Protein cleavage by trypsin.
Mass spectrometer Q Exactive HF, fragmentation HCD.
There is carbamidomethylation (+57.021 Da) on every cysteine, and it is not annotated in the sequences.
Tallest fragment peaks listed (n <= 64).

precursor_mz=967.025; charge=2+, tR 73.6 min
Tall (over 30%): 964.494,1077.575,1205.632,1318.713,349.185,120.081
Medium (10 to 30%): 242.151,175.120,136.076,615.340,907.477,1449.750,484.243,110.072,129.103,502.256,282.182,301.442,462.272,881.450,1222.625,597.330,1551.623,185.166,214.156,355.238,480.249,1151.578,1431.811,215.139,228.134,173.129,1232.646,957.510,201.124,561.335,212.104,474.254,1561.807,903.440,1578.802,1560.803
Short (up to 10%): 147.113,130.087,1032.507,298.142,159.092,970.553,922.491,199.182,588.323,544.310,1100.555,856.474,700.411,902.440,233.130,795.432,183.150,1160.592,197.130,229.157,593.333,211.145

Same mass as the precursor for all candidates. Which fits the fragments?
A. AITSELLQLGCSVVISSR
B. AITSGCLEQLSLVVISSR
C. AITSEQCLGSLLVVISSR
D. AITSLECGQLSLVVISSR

Answer: A
Totals of matched b and y ions: 13 for A, 4 for B, 7 for C and 6 for D.

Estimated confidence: 99%
Peaks accounted for:
964.494  y9
1077.575  y10
1205.632  y11
1318.713  y12
349.185  y3
242.151  internal LQ
175.120  y1
615.340  b6
907.477  y8
484.243  b5-H2O
502.256  b5
462.272  y4
597.330  b6-H2O
214.156  internal LQ-CO
355.238  internal LLQ
1431.811  y13
215.139  internal IT
173.129  internal IS-CO
201.124  internal IS
561.335  y5
922.491  y17-H2O++
544.310  y5-NH3
856.474  b8
197.130  internal IT-H2O